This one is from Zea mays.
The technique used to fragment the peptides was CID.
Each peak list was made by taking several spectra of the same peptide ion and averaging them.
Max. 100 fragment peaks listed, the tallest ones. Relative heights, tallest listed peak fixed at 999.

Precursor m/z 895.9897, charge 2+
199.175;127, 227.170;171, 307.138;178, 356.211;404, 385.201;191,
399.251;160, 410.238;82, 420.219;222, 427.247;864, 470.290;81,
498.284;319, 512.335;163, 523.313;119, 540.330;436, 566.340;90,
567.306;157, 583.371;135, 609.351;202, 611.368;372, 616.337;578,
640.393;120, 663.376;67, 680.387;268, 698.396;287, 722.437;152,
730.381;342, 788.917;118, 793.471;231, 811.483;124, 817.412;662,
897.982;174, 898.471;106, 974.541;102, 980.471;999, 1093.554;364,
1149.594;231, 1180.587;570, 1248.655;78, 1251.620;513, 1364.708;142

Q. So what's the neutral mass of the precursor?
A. By the relation M = (m/z − 1.00728) × 2, M is 1789.965 Da.

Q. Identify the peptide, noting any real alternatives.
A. IIEALASLYSNPVLC[+57.0215]K
Probability correct: 99%

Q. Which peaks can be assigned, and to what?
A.
  199.175 a2
  227.170 b2
  307.138 y2
  356.211 b3
  385.201 internal EALA
  399.251 a4
  420.219 y3
  427.247 b4
  512.335 a5
  540.330 b5
  583.371 a6
  611.368 b6
  616.337 y5
  680.387 b7-H2O
  698.396 b7
  730.381 y6
  793.471 b8-H2O
  811.483 b8
  817.412 y7
  974.541 b9
  980.471 y8
  1093.554 y9
  1180.587 y10
  1251.620 y11
  1364.708 y12